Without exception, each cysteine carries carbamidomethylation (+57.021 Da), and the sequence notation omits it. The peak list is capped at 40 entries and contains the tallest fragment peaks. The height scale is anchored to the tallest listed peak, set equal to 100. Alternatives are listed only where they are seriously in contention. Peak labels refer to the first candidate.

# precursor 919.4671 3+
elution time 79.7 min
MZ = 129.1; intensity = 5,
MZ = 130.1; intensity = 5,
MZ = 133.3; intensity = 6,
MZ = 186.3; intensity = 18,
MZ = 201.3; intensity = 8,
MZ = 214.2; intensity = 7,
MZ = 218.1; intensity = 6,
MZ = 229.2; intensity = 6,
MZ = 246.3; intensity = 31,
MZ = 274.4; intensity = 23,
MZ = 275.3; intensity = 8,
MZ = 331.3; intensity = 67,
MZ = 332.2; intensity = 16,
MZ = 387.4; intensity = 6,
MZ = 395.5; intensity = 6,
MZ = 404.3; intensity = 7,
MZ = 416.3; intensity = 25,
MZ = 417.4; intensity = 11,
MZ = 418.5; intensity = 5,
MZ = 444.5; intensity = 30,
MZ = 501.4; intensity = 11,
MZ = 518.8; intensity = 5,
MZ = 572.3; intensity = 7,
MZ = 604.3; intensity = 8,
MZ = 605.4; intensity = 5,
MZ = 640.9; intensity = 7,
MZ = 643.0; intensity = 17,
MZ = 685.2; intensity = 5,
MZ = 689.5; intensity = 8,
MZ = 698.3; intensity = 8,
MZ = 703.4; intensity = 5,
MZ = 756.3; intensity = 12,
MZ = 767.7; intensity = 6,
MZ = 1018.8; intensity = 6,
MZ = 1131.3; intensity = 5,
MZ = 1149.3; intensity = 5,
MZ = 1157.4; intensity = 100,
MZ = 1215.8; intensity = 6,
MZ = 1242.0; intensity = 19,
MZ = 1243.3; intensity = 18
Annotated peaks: b3 at 331.3, a2 at 246.3, b4 at 444.5, a4 at 416.3, b2 at 274.4, y23^2+ at 1242.0, b7 at 756.3, y5 at 604.3, b13-18^2+ at 689.5, b13^2+ at 698.3, y3 at 404.3, y2 at 218.1, y3-17 at 387.4, a1 at 133.3, y1-18 at 129.1, y6 at 703.4
Putative peptide: CLGIPNTAHFANVTQIEDAVSLWAK with an M+1 precursor, probability 0.40; alternatively CLGIPNTAHFANVTQ[+0.9840]IEDAVSLWAK, probability 0.20; alternatively CLGIPNTAHFAN[+0.9840]VTQIEDAVSLWAK, probability 0.15; alternatively CLGIPN[+0.9840]TAHFANVTQIEDAVSLWAK, probability 0.10
Neutral mass: 2755.379 Da (M+1 peak)

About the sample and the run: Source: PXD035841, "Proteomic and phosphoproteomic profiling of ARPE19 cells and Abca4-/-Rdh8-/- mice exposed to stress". Species in the dataset: Homo sapiens and Mus musculus. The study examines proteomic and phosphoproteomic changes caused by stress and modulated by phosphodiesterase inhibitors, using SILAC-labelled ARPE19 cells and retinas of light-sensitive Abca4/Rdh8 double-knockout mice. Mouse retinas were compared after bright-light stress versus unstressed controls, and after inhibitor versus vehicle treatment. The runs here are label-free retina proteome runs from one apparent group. The sample: genotype: Abca4-/-Rdh8-/- double knockout; material: retina. Proteolysis: trypsin. Instrument: Orbitrap Fusion Lumos, HCD. The fragment scans are low resolution (about ±0.5 m/z).